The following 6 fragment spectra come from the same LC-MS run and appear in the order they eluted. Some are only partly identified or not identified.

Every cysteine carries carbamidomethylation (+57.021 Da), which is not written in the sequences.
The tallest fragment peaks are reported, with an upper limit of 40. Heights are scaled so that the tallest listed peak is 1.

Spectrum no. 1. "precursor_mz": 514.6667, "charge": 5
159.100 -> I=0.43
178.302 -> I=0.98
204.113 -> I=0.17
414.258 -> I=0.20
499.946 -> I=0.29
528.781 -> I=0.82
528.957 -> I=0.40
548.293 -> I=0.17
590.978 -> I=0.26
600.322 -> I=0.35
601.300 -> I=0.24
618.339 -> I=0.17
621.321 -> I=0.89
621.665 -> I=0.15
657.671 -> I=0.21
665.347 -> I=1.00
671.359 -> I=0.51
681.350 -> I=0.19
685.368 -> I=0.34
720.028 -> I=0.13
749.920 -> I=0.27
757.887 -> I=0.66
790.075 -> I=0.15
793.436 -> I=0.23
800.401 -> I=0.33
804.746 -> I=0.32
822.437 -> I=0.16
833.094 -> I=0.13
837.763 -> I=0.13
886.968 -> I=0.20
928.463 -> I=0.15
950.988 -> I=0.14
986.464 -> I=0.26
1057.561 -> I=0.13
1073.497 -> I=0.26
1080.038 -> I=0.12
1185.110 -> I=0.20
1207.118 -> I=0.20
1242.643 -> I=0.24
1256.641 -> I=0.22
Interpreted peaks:
z1: 159.100
c1: 204.113
z4: 414.258
z14^3: 499.946
z10^2: 528.781
z15^3: 528.957
c14^3: 548.293
c15^3: 590.978
z6: 600.322
c10^2: 601.300
c5: 618.339
z12^2: 621.321
c17^3: 657.671
c11^2: 665.347
z7: 671.359
c18^3: 681.350
z13^2: 685.368
c13^2: 757.887
z8: 800.401
c22^3: 804.746
z9: 928.463
c8: 986.464
z10+1: 1057.561
c9: 1073.497
z12+1: 1242.643
Sequences that fit: {"WFPAVCAHSKKQGKQEAADAALR": 0.99}
Calculated mass: 2568.3020 Da

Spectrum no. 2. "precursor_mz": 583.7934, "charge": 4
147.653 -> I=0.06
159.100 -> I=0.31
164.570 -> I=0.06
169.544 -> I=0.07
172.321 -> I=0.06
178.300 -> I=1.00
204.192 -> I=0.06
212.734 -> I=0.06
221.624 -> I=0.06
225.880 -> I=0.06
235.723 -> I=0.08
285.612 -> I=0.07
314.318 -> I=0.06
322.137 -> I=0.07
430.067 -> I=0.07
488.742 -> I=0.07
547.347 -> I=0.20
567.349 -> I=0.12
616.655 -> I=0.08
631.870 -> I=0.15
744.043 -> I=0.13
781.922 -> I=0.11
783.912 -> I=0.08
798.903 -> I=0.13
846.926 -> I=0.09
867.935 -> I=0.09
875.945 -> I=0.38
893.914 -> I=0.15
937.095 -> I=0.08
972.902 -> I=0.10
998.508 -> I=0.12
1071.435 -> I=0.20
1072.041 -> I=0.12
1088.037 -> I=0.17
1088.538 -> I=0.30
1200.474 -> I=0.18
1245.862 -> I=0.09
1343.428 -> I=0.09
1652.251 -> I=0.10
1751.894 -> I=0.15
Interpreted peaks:
z1: 159.100
z4: 547.347
z10^2: 567.349
z11^2: 631.870
z14^2: 781.922
c17^2: 893.914
c10: 1071.435
c20^2: 1088.037
c20^2 isotope: 1088.538
c11: 1200.474
Sequences that fit: {"SSFYPDGGDQETAKTGKFLKR": 0.90}
Calculated mass: 2331.1495 Da

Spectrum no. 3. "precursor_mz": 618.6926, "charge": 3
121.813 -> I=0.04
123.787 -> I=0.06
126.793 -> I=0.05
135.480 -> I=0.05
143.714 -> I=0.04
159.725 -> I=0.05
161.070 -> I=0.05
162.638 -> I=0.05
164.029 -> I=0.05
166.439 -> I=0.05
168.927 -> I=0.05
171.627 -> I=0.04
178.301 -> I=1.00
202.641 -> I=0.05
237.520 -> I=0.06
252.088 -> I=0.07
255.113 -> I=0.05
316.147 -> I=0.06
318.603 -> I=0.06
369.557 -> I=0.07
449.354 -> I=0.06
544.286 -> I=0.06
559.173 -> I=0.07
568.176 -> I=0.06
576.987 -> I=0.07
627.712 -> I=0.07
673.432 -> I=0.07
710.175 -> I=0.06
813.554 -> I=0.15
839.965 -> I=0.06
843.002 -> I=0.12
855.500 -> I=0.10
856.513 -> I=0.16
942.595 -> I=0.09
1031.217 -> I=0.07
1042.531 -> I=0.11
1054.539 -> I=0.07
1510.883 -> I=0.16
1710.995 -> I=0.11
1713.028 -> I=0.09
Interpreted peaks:
z6: 544.286
c7: 813.554
c15^2: 843.002
z16^2: 855.500
c8: 942.595
z10: 1042.531
z14+1: 1510.883
z16+1: 1710.995
Sequences that fit: {"QSILILKEQIQKSTGAP": 0.90}
Calculated mass: 1853.0622 Da

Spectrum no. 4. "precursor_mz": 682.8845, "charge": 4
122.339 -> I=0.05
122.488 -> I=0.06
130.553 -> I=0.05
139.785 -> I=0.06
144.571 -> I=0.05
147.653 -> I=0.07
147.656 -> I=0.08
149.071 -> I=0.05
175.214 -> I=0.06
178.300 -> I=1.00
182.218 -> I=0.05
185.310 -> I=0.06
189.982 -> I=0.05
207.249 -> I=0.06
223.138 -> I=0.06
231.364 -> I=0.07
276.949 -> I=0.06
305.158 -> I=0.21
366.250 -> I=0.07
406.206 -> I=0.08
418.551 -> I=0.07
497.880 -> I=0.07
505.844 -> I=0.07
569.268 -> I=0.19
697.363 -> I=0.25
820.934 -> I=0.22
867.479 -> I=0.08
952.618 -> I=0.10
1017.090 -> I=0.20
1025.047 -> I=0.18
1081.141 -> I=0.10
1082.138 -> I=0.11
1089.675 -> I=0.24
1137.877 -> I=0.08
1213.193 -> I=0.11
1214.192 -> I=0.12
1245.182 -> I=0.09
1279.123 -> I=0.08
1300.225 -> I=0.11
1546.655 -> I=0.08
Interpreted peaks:
z3: 305.158
z4: 406.206
z5: 569.268
z6: 697.363
z16^2: 820.934
c9: 952.618
c20^2: 1017.090
c21^2: 1081.141
c10: 1089.675
c23^2: 1213.193
c25^2: 1300.225
Sequences that fit: {"LLLPGELAKHAVSEGTKAVTKYTSSK": 0.90}
Calculated mass: 2727.5171 Da

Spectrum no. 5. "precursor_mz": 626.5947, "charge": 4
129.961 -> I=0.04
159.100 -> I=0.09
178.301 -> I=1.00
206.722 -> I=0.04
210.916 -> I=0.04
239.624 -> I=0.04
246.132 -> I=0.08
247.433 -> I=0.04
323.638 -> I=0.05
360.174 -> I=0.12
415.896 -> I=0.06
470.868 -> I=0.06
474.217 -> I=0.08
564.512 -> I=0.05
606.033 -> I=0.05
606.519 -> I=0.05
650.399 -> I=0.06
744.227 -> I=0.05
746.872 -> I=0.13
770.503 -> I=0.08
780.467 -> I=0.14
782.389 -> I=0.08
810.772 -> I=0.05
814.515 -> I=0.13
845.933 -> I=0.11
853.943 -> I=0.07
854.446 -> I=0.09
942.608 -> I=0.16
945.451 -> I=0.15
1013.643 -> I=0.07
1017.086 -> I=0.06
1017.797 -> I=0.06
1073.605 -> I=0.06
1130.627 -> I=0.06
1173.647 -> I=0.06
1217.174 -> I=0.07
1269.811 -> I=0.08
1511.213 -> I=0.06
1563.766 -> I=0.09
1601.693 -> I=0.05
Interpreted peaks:
z1: 159.100
z2: 246.132
z3: 360.174
z4: 474.217
c17^2: 780.467
z24^3: 810.772
c9: 814.515
z16^2: 845.933
c10: 942.608
z8: 945.451
c11: 1013.643
c24^2: 1173.647
z15+1: 1563.766
Sequences that fit: {"GGVSLAALKKALAAAGYDVEKNNSR": 0.90}
Calculated mass: 2502.3554 Da

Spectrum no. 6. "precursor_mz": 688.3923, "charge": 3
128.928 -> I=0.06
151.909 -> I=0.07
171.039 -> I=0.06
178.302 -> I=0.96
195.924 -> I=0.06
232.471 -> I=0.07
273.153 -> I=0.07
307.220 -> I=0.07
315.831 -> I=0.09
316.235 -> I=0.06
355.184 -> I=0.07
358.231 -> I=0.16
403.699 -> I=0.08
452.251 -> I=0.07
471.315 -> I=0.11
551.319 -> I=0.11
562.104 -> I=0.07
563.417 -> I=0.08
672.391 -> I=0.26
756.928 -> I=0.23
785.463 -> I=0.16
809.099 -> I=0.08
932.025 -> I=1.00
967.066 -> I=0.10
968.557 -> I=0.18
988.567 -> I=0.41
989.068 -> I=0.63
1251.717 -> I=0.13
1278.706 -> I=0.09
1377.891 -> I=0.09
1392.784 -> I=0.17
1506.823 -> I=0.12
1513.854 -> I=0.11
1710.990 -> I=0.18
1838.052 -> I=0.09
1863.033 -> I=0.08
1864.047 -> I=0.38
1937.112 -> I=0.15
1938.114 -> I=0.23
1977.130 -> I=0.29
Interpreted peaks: no assignments
Sequences that fit: not identified

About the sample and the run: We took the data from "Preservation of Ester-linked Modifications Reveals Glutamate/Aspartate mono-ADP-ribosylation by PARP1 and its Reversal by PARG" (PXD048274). Sample from Homo sapiens. HPF1KO U2OS cells, 2 mM H2O2 10 min; whole cell or nuclear soluble lysate; acidic Arg-C Ultra digestion (pH 5, 3 h); anti-mono-ADPr peptide IP; Orbitrap Fusion Lumos with FAIMS, adenine-ion-triggered HCD or ETD fragmentation. Sample details: strain: U2OS; material: cells; genotype: HPF1 knockout; treatment: hydrogen peroxide; dose: 2 mM; time: 10 min; extract: whole cell lysate, mono-ADP-ribose peptide enrichment. The digesting enzyme was trypsin. Run on Orbitrap Fusion Lumos, fragmented with ETD.